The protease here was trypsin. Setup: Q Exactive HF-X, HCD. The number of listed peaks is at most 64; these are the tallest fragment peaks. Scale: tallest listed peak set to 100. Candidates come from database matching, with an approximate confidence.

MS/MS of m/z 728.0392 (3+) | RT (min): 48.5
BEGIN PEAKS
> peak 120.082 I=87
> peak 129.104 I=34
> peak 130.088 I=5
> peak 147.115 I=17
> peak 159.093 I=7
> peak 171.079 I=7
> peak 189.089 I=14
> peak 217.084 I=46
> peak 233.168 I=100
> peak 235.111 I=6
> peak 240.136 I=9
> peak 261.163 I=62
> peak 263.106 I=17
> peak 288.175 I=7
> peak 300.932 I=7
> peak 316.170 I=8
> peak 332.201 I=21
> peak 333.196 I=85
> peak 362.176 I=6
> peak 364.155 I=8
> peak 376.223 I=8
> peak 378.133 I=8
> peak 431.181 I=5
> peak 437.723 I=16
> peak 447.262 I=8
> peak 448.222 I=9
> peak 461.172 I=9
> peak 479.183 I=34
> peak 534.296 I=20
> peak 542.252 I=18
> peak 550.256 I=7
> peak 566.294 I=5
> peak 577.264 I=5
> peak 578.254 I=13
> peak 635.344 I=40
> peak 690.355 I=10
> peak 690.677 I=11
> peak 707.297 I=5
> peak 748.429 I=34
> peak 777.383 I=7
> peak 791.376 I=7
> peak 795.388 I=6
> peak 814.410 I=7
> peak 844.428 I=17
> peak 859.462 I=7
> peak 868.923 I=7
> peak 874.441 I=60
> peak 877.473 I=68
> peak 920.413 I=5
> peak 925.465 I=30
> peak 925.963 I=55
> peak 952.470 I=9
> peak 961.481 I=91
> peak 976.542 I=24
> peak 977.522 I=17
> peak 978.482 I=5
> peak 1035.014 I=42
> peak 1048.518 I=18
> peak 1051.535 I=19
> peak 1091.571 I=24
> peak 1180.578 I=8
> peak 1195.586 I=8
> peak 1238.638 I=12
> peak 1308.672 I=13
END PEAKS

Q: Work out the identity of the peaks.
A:
147.115	y1
333.196	y2
448.222	y3
577.264	y4
690.355	y5
777.383	y6
874.441	y7
437.723	y7(2+)
566.294	y9(2+)
844.428	y14(2+)
925.963	y15(2+)
961.481	y16(2+)
1035.014	y17(2+)
261.163	b2
332.201	b3
1051.535	b9
1180.578	b10
1308.672	b11
925.465	b16(2+)
129.104	y1-18
130.088	y1-17
316.170	y2-17
952.470	y16-18(2+)
233.168	a2
235.111	int. AY
542.252	int. PSLED
120.082	imm F
159.093	imm W

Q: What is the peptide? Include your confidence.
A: IFAYGIRDDEKPSLEDWK, secure, 99%
Another precursor seems to contribute: TDFDVELTSAGTAK [z=2] - b2 217.084, b3 364.155, y4 376.223, y5 447.262, b4 479.183, y6 534.296, b5 578.254, y7 635.344, b6 707.297, y8 748.429, y9 877.473, y10 976.542, y11 1091.571, y12 1238.638